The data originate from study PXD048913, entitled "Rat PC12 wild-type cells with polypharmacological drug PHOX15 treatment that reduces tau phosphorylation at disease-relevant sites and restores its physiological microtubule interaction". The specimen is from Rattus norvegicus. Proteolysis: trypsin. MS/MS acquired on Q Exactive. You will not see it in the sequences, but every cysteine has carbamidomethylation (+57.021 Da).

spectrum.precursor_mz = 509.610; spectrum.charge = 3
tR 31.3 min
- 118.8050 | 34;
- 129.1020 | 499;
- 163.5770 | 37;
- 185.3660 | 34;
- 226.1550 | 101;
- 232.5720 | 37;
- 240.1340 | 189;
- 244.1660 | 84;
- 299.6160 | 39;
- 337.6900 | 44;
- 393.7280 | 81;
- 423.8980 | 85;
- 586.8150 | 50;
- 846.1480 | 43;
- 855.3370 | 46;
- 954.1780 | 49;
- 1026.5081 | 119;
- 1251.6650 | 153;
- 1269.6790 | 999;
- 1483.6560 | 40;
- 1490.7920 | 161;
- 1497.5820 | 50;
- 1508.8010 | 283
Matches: {"EKPKEEEREKPK": "90%"}
Modifications: none
Molecular formula: C65H111N19O23
Matched intensity: 72%
Bonds covered: 5 of 11
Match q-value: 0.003
Protein: Arsenite-resistance protein 2 (Srrt, A0A8I6AM26)
Neutral mass: 1525.808 Da
Order not fixed by the main ion series: E1-K2, K4-E6, E7-R8, E9-K10, P11-K12
Assigned peaks: 129.1020 = y1-H2O, 226.1550 = y2-H2O, 240.1340 = b2-H2O, 244.1660 = y2, 393.7280 = y6(2+), 423.8980 = y10(3+), 586.8150 = y9(2+), 1026.5081 = b8, 1251.6650 = y10-H2O, 1269.6790 = y10